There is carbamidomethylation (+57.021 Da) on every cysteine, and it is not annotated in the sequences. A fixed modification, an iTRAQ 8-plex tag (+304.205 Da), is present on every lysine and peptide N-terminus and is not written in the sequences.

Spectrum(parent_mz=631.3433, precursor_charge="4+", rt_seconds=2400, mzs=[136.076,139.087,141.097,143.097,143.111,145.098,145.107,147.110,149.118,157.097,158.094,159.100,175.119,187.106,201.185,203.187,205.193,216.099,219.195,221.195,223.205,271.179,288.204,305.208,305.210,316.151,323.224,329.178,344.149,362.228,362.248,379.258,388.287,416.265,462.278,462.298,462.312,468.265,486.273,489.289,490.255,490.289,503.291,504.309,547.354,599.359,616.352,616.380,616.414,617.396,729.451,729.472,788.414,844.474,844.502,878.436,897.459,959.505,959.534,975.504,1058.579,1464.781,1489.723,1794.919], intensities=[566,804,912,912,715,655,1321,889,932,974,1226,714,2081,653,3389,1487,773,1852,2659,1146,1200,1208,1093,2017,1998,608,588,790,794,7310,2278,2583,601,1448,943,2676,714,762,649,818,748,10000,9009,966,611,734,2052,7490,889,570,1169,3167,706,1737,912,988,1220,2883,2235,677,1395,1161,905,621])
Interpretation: GQPSNKEDVDDLLSQLR - high, 99%
Precursor mass error: -6.2 ppm | Intensity explained: 55% | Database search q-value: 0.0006 | Species: Felis catus | Observed mass: 2521.344 Da
Ion assignments:
y1-NH3	158.094
y1	175.119
int. SQ	216.099
y2-NH3	271.179
y2	288.204
tag ion	305.210
int. LSQ	329.178
b1	362.228
y3	416.265
a2	462.298
y4-NH3	486.273
b2	490.289
y4	503.291
y5-NH3	599.359
y5	616.380
y6	729.451
b5	788.414
y7	844.502
b11++	897.459
y8	959.505
int. PSNKED	975.504
y9	1058.579
b8	1464.781

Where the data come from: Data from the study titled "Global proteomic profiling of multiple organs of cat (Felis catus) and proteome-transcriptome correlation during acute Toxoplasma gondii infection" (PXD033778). Taxon: Felis catus. Cats were orally infected with Toxoplasma gondii PRU cysts or given PBS, and six organs were harvested on day 7 post-infection. iTRAQ 8-plex proteomics compared infected and control cats in each organ. Experimental condition: time: 7 days post-infection. Digestion enzyme: trypsin. Data acquired on TripleTOF 5600.